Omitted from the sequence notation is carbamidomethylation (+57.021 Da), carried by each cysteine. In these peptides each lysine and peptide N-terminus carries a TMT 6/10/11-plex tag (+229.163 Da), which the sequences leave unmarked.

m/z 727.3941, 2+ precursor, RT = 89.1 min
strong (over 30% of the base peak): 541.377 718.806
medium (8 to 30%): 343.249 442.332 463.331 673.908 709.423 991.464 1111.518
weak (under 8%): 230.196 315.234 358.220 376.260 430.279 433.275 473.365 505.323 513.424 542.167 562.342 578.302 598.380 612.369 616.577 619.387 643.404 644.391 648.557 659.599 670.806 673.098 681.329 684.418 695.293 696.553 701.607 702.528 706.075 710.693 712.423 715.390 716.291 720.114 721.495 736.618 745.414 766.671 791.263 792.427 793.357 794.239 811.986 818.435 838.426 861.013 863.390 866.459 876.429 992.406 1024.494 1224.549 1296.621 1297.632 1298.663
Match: ISWEMDSK
How sure: probable, 90%
Other contenders: n/a
Theoretical neutral mass: 1452.7688 Da; Explained intensity: 15%; Bonds covered: 7 of 7; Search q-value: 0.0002; From protein: Phytanoyl-CoA hydroxylase-interacting protein-like (PHYHIPL, Q96FC7); Position in protein: 68-75; Precursor neutral mass: 1452.774 Da; Order not shown by the fragments: none
Identified fragments: {"y1": 376.26, "y5": 838.43, "y6": 1024.49, "y7": 1111.52, "b1": 343.25, "b2": 430.28, "b4": 745.41, "b5": 876.43, "b6": 991.46}

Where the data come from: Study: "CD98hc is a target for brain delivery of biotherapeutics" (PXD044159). The biological material was derived from Homo sapiens. Protease: trypsin. Run on Orbitrap Fusion, fragmented with CID.